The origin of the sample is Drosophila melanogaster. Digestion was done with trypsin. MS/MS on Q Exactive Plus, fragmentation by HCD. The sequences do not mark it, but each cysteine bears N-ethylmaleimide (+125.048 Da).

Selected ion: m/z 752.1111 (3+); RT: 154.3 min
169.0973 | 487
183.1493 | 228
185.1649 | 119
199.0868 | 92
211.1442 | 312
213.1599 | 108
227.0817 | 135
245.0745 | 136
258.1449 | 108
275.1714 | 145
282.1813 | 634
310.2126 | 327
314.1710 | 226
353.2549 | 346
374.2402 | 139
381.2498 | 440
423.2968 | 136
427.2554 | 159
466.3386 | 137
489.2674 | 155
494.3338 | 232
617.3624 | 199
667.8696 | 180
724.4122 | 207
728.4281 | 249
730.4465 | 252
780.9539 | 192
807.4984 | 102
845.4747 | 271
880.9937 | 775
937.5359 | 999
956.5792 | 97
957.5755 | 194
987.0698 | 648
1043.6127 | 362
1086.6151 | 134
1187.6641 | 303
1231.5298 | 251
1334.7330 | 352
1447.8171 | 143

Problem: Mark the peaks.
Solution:
y16++: 937.54
y15++: 880.99
y17++: 987.07
b3: 282.18
b2: 169.10
b4: 381.25
y18++: 1043.61
y11: 1334.73
a4: 353.25
internal PLV: 310.21
internal PL: 211.14
y10: 1187.66
y14++: 845.47
y6: 730.45
y19+++: 728.43
b5: 494.33
internal PL-CO: 183.15
internal LAE: 314.17
y12++: 724.41
y5: 617.36
y8: 957.58
y13++: 780.95
y11++: 667.87
internal LAEL: 427.26
y4: 489.27
y2: 275.17
y12: 1447.82
y3: 374.24
a5: 466.34
internal PLVL: 423.30
y9: 1086.62
internal LV-CO: 185.16
y2-NH3: 258.14
internal LV: 213.16
b8: 807.50

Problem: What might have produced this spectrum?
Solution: {"APLVLAELLFTENIIKDVQK": "99%"}